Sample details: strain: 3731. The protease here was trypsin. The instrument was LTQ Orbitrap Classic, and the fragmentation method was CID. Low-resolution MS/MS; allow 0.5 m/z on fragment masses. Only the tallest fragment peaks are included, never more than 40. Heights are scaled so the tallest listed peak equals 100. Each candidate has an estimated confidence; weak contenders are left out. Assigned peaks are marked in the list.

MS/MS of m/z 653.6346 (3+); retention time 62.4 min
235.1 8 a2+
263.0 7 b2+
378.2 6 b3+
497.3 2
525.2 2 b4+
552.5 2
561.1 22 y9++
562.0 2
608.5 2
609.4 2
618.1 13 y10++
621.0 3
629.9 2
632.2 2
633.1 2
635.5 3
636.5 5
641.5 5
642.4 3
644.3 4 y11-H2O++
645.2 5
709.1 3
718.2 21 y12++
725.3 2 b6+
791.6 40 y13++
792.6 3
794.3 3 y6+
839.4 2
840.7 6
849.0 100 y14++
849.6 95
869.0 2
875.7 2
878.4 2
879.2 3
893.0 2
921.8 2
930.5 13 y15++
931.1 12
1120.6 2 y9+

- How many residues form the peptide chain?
  16 residues in total.

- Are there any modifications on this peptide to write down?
  Modifications to report: none.

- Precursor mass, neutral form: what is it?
  1957.882 Da = 3 × (m/z − 1.00728).

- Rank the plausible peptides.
  * VYDFEANPNDWKFEGK (confidence 99%)

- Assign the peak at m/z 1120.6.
  The peak at m/z 1120.6 is the ion y9+, which here means the last 9 residues (PNDWKFEGK), charge 1+.